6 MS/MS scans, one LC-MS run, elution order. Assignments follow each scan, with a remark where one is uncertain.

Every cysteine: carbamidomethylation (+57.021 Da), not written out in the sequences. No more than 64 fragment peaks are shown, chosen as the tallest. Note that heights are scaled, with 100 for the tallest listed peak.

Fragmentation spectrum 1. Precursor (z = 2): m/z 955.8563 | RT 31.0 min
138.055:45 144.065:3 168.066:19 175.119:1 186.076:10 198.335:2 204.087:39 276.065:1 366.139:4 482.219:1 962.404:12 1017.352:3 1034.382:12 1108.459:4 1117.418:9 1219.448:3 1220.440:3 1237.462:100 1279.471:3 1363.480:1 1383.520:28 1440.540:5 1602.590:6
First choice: CDYN[+876.3223]FCR
Conf.: fairly confident, 90%
Precursor mass error: +0.6 ppm
Explained peaks:
  138.06 HexNAc fragment
  144.07 HexNAc fragment
  168.07 HexNAc-2H2O
  175.12 y_1
  186.08 HexNAc-H2O
  204.09 HexNAc
  276.07 b_2
  366.14 HexHexNAc
  482.22 y_3
  1034.38 Y0
  1237.46 Y1
  1383.52 Y1+Fuc
  1440.54 Y2
  1602.59 Y3

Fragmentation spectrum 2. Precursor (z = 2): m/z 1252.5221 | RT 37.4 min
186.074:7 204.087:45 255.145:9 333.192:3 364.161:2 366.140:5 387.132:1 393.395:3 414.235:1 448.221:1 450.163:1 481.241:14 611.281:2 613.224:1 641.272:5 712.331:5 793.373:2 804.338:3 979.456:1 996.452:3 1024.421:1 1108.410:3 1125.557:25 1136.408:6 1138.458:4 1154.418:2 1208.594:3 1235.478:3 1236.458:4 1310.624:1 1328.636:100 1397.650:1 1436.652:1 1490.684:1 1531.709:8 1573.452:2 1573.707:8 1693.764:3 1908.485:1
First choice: LSN[+1378.4757]VTYDWK
Conf.: fairly confident, 90%
Precursor mass error: +1.5 ppm
Explained peaks:
  186.07 HexNAc-H2O
  204.09 HexNAc
  333.19 y_2
  366.14 HexHexNAc
  414.24 b_4
  448.22 y_3
  611.28 y_4
  712.33 y_5
  793.37 b_7
  979.46 b_8
  1125.56 Y0
  1328.64 Y1
  1531.71 Y2
  1693.76 Y3

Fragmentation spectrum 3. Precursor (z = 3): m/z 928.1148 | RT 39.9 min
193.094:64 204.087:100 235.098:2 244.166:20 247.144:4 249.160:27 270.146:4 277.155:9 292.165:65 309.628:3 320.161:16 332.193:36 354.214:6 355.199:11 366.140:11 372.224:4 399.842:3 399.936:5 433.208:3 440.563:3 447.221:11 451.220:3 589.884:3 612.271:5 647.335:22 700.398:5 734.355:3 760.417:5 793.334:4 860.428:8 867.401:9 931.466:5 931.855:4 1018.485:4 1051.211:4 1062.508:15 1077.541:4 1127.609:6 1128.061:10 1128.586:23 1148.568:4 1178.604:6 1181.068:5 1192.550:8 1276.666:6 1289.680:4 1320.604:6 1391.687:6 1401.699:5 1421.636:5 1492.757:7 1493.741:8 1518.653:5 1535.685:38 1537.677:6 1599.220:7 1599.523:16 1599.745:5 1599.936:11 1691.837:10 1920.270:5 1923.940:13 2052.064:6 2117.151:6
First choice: IYSSLAQTDKAN[+730.2644]LSLDGQK
Conf.: fairly confident, 90%
Precursor mass error: +1.7 ppm
Explained peaks:
  204.09 HexNAc
  249.16 a_2
  277.16 b_2
  332.19 y_3
  366.14 HexHexNAc
  433.21 b_4-H2O
  447.22 y_4
  451.22 b_4
  647.34 y_6
  760.42 y_7
  1128.06 Y1++
  1178.60 b_11
  1289.68 y_12
  1391.69 Y4++
  1492.76 b_14
  2052.06 Y0

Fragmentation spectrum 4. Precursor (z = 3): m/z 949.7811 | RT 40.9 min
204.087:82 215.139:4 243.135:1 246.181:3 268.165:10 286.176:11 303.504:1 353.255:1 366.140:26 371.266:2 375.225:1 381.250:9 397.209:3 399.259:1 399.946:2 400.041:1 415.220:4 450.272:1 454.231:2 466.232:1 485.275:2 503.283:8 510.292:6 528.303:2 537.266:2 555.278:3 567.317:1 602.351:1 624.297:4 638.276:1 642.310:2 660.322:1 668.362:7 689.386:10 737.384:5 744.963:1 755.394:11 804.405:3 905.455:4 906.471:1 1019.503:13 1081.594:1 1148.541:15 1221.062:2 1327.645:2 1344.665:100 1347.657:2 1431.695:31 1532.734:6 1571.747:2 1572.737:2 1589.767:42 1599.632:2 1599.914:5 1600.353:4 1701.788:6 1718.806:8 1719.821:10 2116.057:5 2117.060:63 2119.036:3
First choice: ALTIEGTSPVENTDSVQEVK plus O-linked sugar of composition HexNAc2Hex2 (+730.264 Da), site not determined
Conf.: fairly confident, 90%
Explained peaks:
  204.09 HexNAc
  215.14 LT internal
  243.14 IE internal
  246.18 y_2
  268.17 b_3-H2O
  286.18 b_3
  366.14 HexHexNAc
  371.27 a_4
  375.23 y_3
  381.25 b_4-H2O
  399.26 b_4
  485.28 y_4-H2O
  503.28 y_4
  510.29 b_5-H2O
  528.30 b_5
  567.32 b_6-H2O
  602.35 y_5
  668.36 b_7-H2O
  689.39 y_6
  755.39 b_8-H2O
  804.41 y_7
  905.46 y_8
  1019.50 y_9
  1148.54 y_10
  1327.65 y_12-NH3
  1344.67 y_12
  1431.70 y_13
  1532.73 y_14
  1571.75 y_15-H2O
  1572.74 y_15-NH3
  1589.77 y_15
  1701.79 y_16-NH3
  1718.81 y_16
  1719.82 y_16 13C
  2117.06 Y0

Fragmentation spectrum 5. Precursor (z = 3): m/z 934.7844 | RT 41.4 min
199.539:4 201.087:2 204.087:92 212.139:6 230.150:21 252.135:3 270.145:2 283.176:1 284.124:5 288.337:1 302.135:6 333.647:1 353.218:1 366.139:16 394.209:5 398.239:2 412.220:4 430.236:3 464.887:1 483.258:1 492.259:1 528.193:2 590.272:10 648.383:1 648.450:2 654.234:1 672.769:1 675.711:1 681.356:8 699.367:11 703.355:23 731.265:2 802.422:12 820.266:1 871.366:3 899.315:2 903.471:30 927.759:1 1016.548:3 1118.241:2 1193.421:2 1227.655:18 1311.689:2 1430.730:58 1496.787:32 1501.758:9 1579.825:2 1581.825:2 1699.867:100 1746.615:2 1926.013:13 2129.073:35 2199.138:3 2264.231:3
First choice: unknown

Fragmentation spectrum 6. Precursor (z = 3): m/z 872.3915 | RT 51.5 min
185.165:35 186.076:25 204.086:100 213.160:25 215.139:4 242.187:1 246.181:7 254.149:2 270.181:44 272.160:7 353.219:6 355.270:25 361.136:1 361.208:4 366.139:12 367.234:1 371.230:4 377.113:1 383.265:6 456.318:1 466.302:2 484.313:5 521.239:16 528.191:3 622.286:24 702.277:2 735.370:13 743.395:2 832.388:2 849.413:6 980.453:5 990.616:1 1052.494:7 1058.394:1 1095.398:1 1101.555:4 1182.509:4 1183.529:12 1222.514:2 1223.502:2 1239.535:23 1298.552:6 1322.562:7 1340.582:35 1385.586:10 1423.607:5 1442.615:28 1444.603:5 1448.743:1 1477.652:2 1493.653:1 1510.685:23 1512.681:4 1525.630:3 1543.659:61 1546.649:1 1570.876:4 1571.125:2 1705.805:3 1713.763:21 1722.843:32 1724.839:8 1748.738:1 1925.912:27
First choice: LVGITGSDMN[+892.3172]LTCDVK
Conf.: fairly confident, 90%
Precursor mass error: +1.0 ppm
Explained peaks:
  185.17 a_2
  186.08 HexNAc-H2O
  204.09 HexNAc
  213.16 b_2
  215.14 IT internal
  242.19 a_3
  246.18 y_2
  254.15 GIT-H2O internal
  270.18 b_3
  272.16 GIT internal
  355.27 a_4
  361.14 TGSD internal
  361.21 y_3
  366.14 HexHexNAc
  371.23 VGIT internal
  377.11 TCD internal
  383.27 b_4
  456.32 a_5
  466.30 b_5-H2O
  484.31 b_5
  521.24 y_4
  528.19 Hex2HexNAc
  622.29 y_5
  735.37 y_6
  743.40 b_8
  832.39 y_7-NH3
  849.41 y_7
  980.45 y_8
  1101.56 b_11
  1182.51 y_10
  1222.51 y_11-NH3
  1239.54 y_11
  1322.56 y_12-H2O
  1340.58 y_12
  1477.65 b_14
  1493.65 y_14-NH3
  1510.69 y_14
  1722.84 Y0
  1925.91 Y1

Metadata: Organism: Schistosoma mansoni. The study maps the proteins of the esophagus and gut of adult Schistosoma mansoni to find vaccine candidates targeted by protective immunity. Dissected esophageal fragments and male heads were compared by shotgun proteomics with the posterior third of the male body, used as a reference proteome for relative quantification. Sample details: material: esophageal fragment; time: adult, 45 days after mouse infection. Proteolysis: trypsin.